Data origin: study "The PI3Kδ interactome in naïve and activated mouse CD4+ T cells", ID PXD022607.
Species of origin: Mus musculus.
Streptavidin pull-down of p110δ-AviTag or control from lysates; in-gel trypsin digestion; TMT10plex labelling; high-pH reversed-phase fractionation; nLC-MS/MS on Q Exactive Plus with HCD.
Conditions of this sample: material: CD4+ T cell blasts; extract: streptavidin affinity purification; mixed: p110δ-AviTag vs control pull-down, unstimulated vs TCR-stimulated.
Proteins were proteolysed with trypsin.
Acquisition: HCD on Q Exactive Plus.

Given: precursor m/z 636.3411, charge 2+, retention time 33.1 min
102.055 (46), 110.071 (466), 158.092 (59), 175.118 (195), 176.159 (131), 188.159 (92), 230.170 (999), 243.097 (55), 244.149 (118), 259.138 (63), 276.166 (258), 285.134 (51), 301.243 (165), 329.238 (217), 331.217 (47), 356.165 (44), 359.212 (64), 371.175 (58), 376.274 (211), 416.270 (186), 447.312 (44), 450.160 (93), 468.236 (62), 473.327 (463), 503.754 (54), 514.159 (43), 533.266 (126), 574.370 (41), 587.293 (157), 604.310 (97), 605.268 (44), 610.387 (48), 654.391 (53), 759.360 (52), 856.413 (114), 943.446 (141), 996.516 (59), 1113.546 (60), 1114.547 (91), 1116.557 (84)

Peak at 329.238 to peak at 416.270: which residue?
The residue matching the gap of 87.032 is serine (S), residue mass 87.032.

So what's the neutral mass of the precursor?
A neutral mass of 1270.668 Da follows from (m/z − 1.00728) × 2.

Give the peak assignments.
y1 +R: 175.118
y2 +T: 276.166
y5 +GAE: 533.266
y7 +PE: 759.360
y8 +P: 856.413
y9 +S: 943.446
b1 +(+229.16)-V: 329.238
b2 +S: 416.270
b8: 996.516
y1-17: 158.092
y2-17: 259.138
y7-18(2+): 371.175
a1: 301.243
imm. E: 102.055
tag ion: 230.170

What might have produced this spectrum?
- (+229.16)-VSPPEGAETR | firm

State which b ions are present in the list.
b1, b2 and b8.